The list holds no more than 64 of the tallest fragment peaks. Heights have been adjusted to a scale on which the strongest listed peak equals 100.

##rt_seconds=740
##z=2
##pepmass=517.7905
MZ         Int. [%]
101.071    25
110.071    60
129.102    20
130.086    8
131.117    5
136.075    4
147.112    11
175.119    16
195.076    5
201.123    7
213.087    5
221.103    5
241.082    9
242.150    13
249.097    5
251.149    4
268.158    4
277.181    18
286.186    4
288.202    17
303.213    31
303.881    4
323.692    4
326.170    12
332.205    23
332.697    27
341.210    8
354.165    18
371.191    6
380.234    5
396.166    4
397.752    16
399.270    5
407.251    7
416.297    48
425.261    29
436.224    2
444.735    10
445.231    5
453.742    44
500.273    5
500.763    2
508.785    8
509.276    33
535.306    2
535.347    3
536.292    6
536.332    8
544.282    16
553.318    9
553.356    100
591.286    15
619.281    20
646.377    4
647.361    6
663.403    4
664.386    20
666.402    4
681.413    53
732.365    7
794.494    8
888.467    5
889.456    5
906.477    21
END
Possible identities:
1) [Gln->pyro-Glu]-QEIQHLRK, 99%
Mods: cyclisation to pyroglutamate on the N-terminus
Elemental formula: C45H75N15O13
Precursor error: -0.4 ppm
Protein match: Sarcolemmal membrane-associated protein (SLMAP, Q14BN4)
Observed mass: 1033.566 Da
Ion assignments: y1 at 147.112, y2 at 303.213, y3 at 416.297, y4 at 553.356, y4++ at 277.181, y5 at 681.413, y5++ at 341.210, y6 at 794.494, y6++ at 397.752, b2 at 241.082, b3 at 354.165, b5 at 619.281, b6 at 732.365, b7 at 888.467, b7++ at 444.735, y1-H2O at 129.102, y1-NH3 at 130.086, y2-NH3 at 286.186, y3-NH3 at 399.270, y4-H2O at 535.347, y4-NH3 at 536.332, y5-NH3 at 664.386, y5-NH3++ at 332.697, b7-NH3++ at 436.224, a2 at 213.087, a3 at 326.170, a5 at 591.286, precursor-H2O++ at 508.785, precursor-NH3++ at 509.276, internal IQ at 242.150, internal HL at 251.149, internal EIQ at 371.191, internal HLR at 407.251, internal QHLR at 535.306, imm Q at 101.071, imm H at 110.071

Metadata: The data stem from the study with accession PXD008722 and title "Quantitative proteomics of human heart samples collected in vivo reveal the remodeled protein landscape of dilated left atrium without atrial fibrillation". The sample was prepared from Homo sapiens. Experimental condition: material: right atrium biopsy; clinical group: mitral valve regurgitation; fraction: 11. enzyme=trypsin. Spectra were acquired by HCD fragmentation; the instrument was Q Exactive.